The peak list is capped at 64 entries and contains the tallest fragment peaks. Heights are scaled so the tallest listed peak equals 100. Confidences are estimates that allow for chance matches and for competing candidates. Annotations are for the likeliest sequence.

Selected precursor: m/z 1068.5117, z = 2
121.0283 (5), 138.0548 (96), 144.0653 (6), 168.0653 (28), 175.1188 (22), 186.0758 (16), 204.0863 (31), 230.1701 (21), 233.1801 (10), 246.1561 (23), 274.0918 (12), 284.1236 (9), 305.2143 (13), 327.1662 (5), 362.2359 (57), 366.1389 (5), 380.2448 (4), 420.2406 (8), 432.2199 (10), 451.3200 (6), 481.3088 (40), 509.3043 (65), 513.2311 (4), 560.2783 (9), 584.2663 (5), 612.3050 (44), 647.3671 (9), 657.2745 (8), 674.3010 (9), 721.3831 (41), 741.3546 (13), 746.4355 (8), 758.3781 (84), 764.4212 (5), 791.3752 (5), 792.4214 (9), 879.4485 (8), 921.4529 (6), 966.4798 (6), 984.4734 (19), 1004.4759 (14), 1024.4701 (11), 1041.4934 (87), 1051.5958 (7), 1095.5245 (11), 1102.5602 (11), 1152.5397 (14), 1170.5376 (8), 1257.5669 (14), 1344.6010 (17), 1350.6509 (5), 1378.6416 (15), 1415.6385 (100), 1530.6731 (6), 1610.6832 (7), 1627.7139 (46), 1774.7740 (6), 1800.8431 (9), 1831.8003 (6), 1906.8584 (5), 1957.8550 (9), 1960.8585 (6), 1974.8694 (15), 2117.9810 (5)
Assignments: 175.1188: y1, 246.1561: y2, 284.1236: int(PDA), 305.2143: intact tag, 327.1662: int(PTQ), 362.2359: b1, 432.2199: y4, 481.3088: a2, 509.3043: b2, 513.2311: int(PTQGE), 560.2783: y5, 584.2663: int(PTQGEA), 721.3831: b4, 741.3546: y7-NH3, 758.3781: y7, 764.4212: a5, 792.4214: b5, 879.4485: b6, 966.4798: b7, 984.4734: y9, 1024.4701: y10-NH3, 1041.4934: y10, 1095.5245: b8, 1152.5397: b9, 1170.5376: y11, 1257.5669: y12, 1344.6010: y13, 1350.6509: a11, 1378.6416: b11, 1415.6385: y14, 1530.6731: y15, 1610.6832: y16-NH3, 1627.7139: y16, 1774.7740: y17
First choice: (+304.21)-GFPDASSEGPEPTQGEAR
Assignment confidence: confident, 99%
Chemical formula: C84[13C]7H139N23[15N]2O34 | Mass error: -0.2 ppm | Share of listed intensity explained: 65% | Cleavages seen: 14 of 17 | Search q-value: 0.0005 | Termini: one end was not made by the enzyme | Stretches of unproven order: P10-E11, P12-T13, G15-E16

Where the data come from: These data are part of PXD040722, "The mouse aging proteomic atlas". The sample was obtained from Mus musculus. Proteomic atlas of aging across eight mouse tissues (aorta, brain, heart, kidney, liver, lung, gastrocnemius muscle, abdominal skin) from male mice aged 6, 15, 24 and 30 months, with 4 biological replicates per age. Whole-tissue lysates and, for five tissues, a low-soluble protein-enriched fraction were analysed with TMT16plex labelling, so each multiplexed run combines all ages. Experimental condition: strain: C57BL/6J; genotype: wild type; mixed in run: ages 6, 15, 24 and 30 months. The protease here was trypsin. Run on Orbitrap Fusion Lumos.